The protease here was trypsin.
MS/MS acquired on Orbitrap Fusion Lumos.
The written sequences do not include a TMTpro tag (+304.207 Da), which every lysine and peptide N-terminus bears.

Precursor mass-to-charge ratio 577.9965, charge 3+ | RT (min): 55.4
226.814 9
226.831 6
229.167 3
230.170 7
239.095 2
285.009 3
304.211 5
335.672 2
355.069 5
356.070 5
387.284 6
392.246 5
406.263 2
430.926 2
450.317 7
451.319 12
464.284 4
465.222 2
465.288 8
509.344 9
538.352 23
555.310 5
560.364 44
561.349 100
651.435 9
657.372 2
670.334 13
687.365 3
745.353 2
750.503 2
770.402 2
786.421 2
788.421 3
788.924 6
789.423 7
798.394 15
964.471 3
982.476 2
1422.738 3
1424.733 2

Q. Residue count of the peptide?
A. Residue count: 10.

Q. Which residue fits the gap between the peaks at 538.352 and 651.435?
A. The distance between the peaks is 113.083, which fits the residue mass of leucine or isoleucine (L/I), 113.084.

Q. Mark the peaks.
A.
- y1, 451.32
- y2, 538.35
- y3, 651.44
- y4, 750.50
- b1, 392.25
- b2, 555.31
- b3, 670.33
- b4, 798.39
- b6, 982.48
- b6-H2O, 964.47
- a4, 770.40

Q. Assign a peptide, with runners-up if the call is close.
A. SYDQPSVISK
Estimated probability: 0.99

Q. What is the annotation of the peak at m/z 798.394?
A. m/z 798.394, ion b4, the first 4 residues (SYDQ), charge 1+.